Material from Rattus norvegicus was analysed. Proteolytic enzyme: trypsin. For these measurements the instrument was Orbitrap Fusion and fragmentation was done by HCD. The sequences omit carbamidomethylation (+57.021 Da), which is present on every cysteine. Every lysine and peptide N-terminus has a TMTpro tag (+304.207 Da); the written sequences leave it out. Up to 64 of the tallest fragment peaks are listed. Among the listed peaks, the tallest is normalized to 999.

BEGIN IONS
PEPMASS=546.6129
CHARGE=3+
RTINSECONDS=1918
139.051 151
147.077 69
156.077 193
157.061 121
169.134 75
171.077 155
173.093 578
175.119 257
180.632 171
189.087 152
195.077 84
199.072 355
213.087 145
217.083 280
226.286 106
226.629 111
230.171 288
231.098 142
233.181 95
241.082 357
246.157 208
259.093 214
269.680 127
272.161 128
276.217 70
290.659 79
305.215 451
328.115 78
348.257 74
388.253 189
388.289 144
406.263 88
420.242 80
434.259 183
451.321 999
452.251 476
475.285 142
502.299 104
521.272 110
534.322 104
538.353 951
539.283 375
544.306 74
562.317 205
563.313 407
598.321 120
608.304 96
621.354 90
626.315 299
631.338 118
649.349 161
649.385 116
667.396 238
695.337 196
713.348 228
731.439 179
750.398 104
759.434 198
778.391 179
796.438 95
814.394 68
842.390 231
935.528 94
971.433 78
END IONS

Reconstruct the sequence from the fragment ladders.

The precursor m/z of 546.6129 at charge 3+ translates to a neutral mass of 1636.817 Da.

y series read C-terminus first; origin at water plus a proton (19.018):
y1 451.321: +432.303 = K(+304.21)
y2 538.353: +87.032 = S
y3 667.396: +129.043 = E
y4 796.438: +129.042 = E
Delta mass, final y ion to intact peptide (MH+): 841.39 = a stretch that the mass alone does not identify

b ions, from the N-terminus, starting at a proton (1.007):
b1 452.251: +451.244 = M(+15.99) with the terminal +304.21
b2 539.283: +87.032 = S
b3 626.315: +87.032 = S
b4 713.348: +87.033 = S
b5 842.390: +129.042 = E
b6 971.433: +129.043 = E
Last b ion to MH+ minus water: 648.38 = a stretch that the mass alone does not identify

This spectrum was matched to M(ox)SSSEEESK, which has a computed mass of 1636.811 Da.

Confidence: 99%
Explained peaks:
| m/z | ion |
|---|---|
| 269.680 | y2²⁺ |
| 305.215 | cleaved tag |
| 451.321 | y1 |
| 452.251 | b1 |
| 475.285 | b2-CH4SO |
| 521.272 | b2-H2O |
| 538.353 | y2 |
| 539.283 | b2 |
| 562.317 | b3-CH4SO |
| 598.321 | a3 |
| 608.304 | b3-H2O |
| 626.315 | b3 |
| 649.349 | b4-CH4SO |
| 649.385 | y3-H2O |
| 667.396 | y3 |
| 695.337 | b4-H2O |
| 713.348 | b4 |
| 778.391 | b5-CH4SO |
| 796.438 | y4 |
| 814.394 | a5 |
| 842.390 | b5 |
| 971.433 | b6 |